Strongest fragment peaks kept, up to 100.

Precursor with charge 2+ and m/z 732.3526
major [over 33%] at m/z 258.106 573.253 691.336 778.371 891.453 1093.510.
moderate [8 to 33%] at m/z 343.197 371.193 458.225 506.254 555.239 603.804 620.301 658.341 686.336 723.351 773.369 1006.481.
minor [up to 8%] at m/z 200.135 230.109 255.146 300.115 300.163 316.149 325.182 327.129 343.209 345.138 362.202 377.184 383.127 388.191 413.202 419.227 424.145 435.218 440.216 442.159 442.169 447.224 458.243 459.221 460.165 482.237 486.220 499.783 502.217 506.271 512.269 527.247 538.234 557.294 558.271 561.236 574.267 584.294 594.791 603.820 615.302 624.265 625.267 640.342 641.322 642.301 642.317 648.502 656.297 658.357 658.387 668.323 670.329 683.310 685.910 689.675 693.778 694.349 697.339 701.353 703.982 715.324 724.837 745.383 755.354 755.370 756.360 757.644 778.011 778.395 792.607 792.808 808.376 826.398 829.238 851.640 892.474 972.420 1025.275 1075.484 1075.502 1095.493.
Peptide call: AGEISDLSANSGGSAK (confidence 99%)
Modifications: none
Monoisotopic mass: 1462.6900 Da
Precursor mass error: +0.5 ppm
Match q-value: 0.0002
Ions assigned: 258.11 -> b3; 316.15 -> internal ISD; 343.20 -> a4; 362.20 -> y4; 371.19 -> b4; 419.23 -> y5; 440.22 -> b5-H2O; 458.23 -> b5; 506.25 -> y6; 555.24 -> b6-H2O; 573.25 -> b6; 594.79 -> y13-H2O++; 603.80 -> y13++; 620.30 -> y7; 658.34 -> a7; 668.32 -> y14++; 686.34 -> b7; 691.34 -> y8; 723.35 -> precursor-H2O++; 755.35 -> b8-H2O; 773.37 -> b8; 778.37 -> y9; 826.40 -> b9-H2O; 891.45 -> y10; 1006.48 -> y11; 1075.50 -> y12-H2O; 1093.51 -> y12

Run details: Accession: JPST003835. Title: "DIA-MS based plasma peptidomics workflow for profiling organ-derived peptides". Biological source: Mus musculus. The peptides went into the measurement without being digested by a protease. What were the spectra measured on? timsTOF HT.